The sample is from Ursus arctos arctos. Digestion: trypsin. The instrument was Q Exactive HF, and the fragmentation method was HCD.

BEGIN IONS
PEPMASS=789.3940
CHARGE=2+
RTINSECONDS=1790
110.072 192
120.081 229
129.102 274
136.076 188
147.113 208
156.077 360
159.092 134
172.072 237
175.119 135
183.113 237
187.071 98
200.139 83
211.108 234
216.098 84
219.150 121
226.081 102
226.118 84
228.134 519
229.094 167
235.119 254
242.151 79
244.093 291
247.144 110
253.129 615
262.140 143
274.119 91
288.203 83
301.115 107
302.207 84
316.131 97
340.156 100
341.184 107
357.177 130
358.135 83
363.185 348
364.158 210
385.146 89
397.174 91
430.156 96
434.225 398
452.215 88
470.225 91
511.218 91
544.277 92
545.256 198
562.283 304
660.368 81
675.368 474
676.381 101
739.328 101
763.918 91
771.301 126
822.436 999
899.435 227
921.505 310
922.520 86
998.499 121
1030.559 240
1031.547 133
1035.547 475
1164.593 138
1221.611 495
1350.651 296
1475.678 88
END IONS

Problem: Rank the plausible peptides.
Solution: LNEGENVFLQATDK
Confidence in the match: high

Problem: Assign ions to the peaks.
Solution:
120.081,imm F
129.102,y1-18
147.113,y1
187.071,internal EG
200.139,a2
211.108,b2-17
216.098,internal NE-28
219.150,internal VF-28
226.081,internal NE-18
228.134,b2
242.151,internal LQ
244.093,internal NE
247.144,internal VF
262.140,y2
301.115,internal NEG
357.177,b3
363.185,y3
397.174,b4-17
430.156,internal NEGE
434.225,y4
544.277,y5-18
545.256,y5-17
562.283,y5
675.368,y6
739.328,b7-17
822.436,y7
921.505,y8
998.499,b9-18
1035.547,y9
1164.593,y10
1221.611,y11
1350.651,y12

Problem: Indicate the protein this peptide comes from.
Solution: Complement C1q B chain (C1QB, A0A452S2R7, Ursus americanus), residues 212 to 225; it is shared, with other genes numbering 2.

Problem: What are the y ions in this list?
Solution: y1, y2, y3, y4, y5, y6, y7, y8, y9, y10, y11 and y12.

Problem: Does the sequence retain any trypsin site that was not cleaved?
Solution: Missed sites: 0.